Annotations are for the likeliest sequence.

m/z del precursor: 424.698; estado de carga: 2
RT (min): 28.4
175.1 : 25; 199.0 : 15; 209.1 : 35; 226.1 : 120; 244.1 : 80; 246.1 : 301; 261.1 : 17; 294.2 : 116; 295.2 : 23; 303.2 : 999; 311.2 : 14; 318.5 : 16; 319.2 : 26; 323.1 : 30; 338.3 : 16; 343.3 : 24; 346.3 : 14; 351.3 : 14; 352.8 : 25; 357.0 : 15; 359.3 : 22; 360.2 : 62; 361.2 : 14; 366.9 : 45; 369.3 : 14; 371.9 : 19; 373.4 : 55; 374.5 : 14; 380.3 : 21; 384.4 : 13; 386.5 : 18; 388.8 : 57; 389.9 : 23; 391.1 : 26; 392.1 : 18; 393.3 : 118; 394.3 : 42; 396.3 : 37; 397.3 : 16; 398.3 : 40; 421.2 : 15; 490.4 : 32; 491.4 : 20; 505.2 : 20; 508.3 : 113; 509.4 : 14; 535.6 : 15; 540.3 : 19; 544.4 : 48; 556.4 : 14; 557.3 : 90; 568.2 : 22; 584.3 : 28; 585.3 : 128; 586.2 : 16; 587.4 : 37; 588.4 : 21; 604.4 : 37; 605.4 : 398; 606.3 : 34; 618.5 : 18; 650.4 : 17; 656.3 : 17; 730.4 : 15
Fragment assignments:
mz,ion
175.1,y1 +R
246.1,y2 +A
393.3,y3 +F
508.3,y4 +N[+0.9840]
605.4,y5 +P
303.2,y5^2+
360.2,y6^2+ +N
244.1,b2 +EN
226.1,b2-H2O
323.1,b3-H2O
585.3,b5-H2O
394.3,y3 isotope
509.4,y4 isotope
606.3,y5 isotope
Proposed peptide: ENPN[+0.9840]FAR, 0.95
Chemical formula: C36H53N11O13
Calculated mass: 847.3824 Da
Bonds covered: 6 of 6
Protein match: Thioredoxin (trxA, Q600Q8)
Residues: 62-68
Neutral mass: 847.381 Da

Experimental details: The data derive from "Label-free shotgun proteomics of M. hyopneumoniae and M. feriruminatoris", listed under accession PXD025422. The study's record names Mesomycoplasma hyopneumoniae 232 and Mycoplasma feriruminatoris. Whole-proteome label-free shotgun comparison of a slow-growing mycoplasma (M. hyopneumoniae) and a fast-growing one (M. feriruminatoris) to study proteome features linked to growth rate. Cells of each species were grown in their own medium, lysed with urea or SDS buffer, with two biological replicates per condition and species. Sample details: strain: 232; material: cells; medium: Hayflick medium without glucose with 0.5% sodium pyruvate; time: 48 h growth. The proteins underwent trypsin digestion. Fragmentation by CID; spectra measured on LTQ Orbitrap Velos. MS2 resolution: low (0.5 m/z tolerance).